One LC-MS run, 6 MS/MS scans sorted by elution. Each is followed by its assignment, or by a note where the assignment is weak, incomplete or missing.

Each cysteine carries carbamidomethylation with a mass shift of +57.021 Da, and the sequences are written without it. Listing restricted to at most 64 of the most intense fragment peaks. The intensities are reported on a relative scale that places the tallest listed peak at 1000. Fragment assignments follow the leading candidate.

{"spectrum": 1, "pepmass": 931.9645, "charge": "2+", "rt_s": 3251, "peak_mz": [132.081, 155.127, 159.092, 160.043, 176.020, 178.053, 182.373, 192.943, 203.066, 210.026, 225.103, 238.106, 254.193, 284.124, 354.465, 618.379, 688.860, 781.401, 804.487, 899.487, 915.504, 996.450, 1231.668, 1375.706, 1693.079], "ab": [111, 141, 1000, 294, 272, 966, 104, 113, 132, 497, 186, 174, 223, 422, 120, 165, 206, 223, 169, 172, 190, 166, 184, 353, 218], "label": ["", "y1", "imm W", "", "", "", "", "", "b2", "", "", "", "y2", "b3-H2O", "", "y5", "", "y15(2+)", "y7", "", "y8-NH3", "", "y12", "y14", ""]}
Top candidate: DSVWGSGGGQQSVNHLVK(+8.01) (90%)
Elemental formula: C73[13C]6H123N23[15N]2O27; Theoretical neutral mass: 1861.9162 Da; Organism: Homo sapiens; Precursor neutral mass: 1861.914 Da

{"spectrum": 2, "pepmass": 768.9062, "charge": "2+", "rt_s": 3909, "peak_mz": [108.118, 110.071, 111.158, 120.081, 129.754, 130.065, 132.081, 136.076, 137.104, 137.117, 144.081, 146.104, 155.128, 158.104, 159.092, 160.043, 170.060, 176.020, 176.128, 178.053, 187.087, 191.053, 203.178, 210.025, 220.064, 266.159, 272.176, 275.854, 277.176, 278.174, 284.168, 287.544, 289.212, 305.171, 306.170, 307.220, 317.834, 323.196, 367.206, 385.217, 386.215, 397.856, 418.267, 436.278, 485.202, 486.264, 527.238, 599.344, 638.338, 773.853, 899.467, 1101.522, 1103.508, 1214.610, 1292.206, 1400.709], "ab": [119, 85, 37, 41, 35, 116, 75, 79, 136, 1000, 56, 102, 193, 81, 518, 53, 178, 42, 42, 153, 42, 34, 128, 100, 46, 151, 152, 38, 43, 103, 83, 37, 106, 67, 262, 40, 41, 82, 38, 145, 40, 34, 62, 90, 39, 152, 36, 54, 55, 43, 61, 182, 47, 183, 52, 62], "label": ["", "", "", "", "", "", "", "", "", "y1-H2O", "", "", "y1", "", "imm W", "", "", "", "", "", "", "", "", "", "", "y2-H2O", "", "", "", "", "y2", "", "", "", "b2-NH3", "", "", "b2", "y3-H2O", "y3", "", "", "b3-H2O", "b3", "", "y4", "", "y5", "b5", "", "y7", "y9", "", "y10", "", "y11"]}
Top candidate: K(+8.01)WISDWNLTTEK(+8.01) (99%)
Elemental formula: C58[13C]12H105N13[15N]4O21; Theoretical neutral mass: 1535.7955 Da; Organism: Homo sapiens; Precursor neutral mass: 1535.798 Da

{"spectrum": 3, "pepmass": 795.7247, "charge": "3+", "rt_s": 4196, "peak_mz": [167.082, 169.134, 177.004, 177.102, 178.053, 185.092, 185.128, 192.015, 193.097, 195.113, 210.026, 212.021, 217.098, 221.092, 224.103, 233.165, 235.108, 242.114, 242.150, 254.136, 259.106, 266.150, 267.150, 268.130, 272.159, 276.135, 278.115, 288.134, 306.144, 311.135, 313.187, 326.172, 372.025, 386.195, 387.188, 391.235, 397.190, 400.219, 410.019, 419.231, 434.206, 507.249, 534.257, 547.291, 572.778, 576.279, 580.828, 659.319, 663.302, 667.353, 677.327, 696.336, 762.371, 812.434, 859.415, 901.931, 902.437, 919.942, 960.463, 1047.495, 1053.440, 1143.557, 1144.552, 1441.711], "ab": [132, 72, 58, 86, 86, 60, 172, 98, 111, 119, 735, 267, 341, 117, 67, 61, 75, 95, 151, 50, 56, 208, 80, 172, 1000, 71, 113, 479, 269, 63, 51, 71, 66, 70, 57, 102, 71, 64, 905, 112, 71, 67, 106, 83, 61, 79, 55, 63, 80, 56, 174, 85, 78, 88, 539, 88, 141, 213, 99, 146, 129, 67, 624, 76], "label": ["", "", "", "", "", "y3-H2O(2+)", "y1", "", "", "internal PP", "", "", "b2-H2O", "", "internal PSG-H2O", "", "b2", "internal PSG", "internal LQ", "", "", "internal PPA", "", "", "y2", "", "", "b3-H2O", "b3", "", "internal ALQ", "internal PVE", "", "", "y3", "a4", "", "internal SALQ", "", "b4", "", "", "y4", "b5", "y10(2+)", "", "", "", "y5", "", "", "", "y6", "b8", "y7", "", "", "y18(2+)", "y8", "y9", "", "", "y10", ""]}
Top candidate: FSALQPPAPSGSTPSTPVEFDSR(+10.01) (99%)
Elemental formula: C99[13C]6H159N23[15N]4O36; Theoretical neutral mass: 2384.1524 Da; Organism: Homo sapiens; Precursor neutral mass: 2384.152 Da

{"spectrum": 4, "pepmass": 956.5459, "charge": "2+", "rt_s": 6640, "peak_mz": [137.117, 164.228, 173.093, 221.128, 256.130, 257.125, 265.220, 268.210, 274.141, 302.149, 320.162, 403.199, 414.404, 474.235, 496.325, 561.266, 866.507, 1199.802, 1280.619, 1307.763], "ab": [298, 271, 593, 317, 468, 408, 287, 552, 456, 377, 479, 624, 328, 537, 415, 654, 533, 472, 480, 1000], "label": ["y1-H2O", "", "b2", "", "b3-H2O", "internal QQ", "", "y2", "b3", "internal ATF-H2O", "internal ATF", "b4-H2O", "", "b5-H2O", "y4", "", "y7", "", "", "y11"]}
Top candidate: TATFAISILQQIELDLK(+8.01) (90%)
Elemental formula: C81[13C]6H146N18[15N]2O27; Theoretical neutral mass: 1911.0808 Da; Organism: Homo sapiens; Precursor neutral mass: 1911.077 Da

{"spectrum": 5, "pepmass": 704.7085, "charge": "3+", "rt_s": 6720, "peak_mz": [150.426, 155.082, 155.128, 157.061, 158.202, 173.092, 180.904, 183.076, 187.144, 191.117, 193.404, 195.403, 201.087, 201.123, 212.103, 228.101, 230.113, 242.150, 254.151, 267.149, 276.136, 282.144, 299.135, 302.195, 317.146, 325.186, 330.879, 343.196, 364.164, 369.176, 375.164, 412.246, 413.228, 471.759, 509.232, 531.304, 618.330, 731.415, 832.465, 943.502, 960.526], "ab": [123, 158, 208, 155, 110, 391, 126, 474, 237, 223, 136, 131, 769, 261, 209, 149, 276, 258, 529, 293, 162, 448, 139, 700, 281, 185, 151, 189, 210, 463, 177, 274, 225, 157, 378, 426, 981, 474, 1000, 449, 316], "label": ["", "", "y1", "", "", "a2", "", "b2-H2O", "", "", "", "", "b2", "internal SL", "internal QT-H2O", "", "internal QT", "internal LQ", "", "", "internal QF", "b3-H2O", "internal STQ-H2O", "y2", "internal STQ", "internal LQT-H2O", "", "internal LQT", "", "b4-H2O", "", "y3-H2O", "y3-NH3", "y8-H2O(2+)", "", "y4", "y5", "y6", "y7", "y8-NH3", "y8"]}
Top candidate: EAVSSAFFSLLQTLSTQFK(+8.01) (90%)
Elemental formula: C91[13C]6H150N20[15N]2O30; Theoretical neutral mass: 2111.1030 Da; Organism: Homo sapiens; Precursor neutral mass: 2111.104 Da

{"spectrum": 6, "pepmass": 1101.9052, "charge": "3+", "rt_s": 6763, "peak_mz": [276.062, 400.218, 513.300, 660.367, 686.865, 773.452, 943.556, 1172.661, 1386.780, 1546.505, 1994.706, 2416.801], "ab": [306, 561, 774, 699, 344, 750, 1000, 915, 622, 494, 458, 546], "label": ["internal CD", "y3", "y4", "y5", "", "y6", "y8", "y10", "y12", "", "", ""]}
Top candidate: EEWK(+8.01)LDTLCDLYETLTITQAVIFINTR(+10.01) (45%); EEWK(+8.01)LDTLCDLYETLTITQAVIFLNTR(+10.01) (45%)
I/L variants: identical fragment masses.
Precursor neutral mass: 3302.694 Da

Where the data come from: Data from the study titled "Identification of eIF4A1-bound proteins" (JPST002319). This sample is of Homo sapiens origin. The study identifies proteins bound to the translation initiation factor eIF4A1 in HEK293 cells. Lysates from unlabelled naive cells and heavy-labelled cells expressing SBP-tagged eIF4A1 were subjected to streptavidin pulldown and pooled for a single SILAC LC-MS/MS analysis. Sample details: strain: HEK293; material: cells; extract: streptavidin pulldown; silac mix: light naive cells vs heavy SBP-tagged eIF4A1-expressing cells. Proteins were digested with trypsin. Spectra from Q Exactive.